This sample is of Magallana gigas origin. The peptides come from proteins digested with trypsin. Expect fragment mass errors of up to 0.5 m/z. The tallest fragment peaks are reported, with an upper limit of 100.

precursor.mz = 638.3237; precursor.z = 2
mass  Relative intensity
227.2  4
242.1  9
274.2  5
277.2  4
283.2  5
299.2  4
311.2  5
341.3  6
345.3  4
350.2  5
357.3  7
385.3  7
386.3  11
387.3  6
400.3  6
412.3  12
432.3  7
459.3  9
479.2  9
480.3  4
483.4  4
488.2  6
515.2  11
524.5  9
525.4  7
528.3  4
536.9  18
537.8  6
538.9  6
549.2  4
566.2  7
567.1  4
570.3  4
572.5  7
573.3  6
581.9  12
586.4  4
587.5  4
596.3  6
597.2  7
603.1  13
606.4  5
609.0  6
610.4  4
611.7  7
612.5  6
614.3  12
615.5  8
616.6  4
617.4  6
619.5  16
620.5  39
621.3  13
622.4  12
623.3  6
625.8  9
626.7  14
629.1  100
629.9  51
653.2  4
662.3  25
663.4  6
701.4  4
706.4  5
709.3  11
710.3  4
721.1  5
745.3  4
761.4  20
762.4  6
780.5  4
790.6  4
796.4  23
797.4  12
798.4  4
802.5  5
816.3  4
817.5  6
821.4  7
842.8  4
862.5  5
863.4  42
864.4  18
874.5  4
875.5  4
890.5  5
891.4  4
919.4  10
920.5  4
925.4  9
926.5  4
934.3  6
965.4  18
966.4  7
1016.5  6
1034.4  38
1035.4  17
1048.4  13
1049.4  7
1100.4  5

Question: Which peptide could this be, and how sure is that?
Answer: LQDGTVFEGGPR
Confidence: probable, 90%

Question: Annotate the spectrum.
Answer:
- y6, 662.3
- y9, 919.4
- y10, 1034.4
- y11^2, 581.9
- b2, 242.1
- b3, 357.3
- b6, 614.3
- b8, 890.5
- y3-H2O, 311.2
- y10-H2O, 1016.5
- b6-H2O, 596.3
- b6-NH3, 597.2
- y4 or a4, 386.3
- y5 or b5, 515.2
- y7 or b7, 761.4
- precursor-H2O^2, 629.1
- y6 M+1, 663.4
- y9 M+1, 920.5
- y10 M+1, 1035.4

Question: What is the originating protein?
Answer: Protoporphyrinogen oxidase (CGI_10006854, K1PMP3), residues 49 to 60 (other genes whose proteins hold it: 1).